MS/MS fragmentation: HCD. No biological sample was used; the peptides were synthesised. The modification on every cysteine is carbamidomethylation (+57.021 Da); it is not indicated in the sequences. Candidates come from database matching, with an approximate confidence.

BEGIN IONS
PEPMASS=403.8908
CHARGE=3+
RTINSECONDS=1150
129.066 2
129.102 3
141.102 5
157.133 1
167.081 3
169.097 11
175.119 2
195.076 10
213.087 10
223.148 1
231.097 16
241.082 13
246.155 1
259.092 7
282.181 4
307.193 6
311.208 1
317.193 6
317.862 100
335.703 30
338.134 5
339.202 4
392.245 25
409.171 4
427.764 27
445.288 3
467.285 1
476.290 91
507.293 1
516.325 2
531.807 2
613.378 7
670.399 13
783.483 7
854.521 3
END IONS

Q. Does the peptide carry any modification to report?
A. No.

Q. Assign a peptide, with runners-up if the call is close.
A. EEPALGPAKAAR (near certain)

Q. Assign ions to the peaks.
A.
175.119: y1 +R
246.155: y2 +A
317.193: y3 +A
445.288: y4 +K
223.148: y4 2+
516.325: y5 +A
613.378: y6 +P
307.193: y6 2+
670.399: y7 +G
335.703: y7 2+
783.483: y8 +L
392.245: y8 2+
854.521: y9 +A
427.764: y9 2+
476.290: y10 2+ +P
317.862: y10 3+
259.092: b2 +EE
531.807: y11-H2O 2+
241.082: b2-H2O
338.134: b3-H2O
409.171: b4-H2O
231.097: a2
141.102: internal PA-CO
169.097: internal PA
282.181: internal PAL
339.202: internal PALG
507.293: internal PALGPA